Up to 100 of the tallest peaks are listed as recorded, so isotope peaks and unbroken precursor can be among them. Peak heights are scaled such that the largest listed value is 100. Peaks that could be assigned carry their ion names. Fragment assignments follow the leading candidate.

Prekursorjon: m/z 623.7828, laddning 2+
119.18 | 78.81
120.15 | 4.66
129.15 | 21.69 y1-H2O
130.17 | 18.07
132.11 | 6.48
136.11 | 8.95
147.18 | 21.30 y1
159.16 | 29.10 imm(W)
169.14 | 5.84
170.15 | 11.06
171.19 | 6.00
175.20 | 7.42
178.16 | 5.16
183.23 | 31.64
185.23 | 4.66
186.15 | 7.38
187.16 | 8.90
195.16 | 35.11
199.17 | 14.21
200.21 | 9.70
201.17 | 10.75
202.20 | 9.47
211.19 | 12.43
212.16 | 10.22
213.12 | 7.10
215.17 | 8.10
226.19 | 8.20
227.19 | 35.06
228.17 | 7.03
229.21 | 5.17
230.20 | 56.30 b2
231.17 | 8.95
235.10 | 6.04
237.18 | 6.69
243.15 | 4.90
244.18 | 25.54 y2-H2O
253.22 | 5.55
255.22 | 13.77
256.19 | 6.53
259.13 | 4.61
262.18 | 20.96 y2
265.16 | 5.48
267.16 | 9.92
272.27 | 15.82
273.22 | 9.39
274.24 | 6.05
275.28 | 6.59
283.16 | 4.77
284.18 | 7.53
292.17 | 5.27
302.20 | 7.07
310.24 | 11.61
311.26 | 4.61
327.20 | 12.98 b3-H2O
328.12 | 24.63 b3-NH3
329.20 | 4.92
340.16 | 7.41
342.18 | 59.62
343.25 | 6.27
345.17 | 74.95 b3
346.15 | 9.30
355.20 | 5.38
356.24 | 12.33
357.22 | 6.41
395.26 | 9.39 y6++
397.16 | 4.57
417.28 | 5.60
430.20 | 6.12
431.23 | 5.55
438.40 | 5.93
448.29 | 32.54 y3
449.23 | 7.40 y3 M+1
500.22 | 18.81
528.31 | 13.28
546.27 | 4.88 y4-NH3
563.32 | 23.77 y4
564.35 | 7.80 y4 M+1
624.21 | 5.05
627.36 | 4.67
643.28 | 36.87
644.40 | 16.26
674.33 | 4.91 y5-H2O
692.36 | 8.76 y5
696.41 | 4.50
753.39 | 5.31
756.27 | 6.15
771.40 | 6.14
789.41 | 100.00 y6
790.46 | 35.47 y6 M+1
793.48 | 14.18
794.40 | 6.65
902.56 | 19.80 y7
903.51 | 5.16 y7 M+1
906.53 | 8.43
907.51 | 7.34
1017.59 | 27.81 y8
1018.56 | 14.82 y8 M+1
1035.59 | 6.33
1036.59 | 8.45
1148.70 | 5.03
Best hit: TQDLPEDWDK
Confidence: almost certain, 99%
PTMs: none; Elemental formula: C54H79N13O21; Intensity explained: 41%; Backbone bonds with an ion: 8 of 9; Organism: Apis mellifera; Measured neutral mass: 1245.551 Da; Peptide ends: one end was not made by the enzyme

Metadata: Sample origin: Apis mellifera. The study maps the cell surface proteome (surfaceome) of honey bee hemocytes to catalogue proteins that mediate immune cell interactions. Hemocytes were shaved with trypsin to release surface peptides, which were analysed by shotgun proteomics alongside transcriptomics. Sample details: material: hemocytes; extract: cell-surface tryptic shaving peptides. Digested with trypsin. MS2 spectra: HCD, acquired on Orbitrap Exploris 240. Fragments were measured at unit resolution, so match them within 0.5 m/z.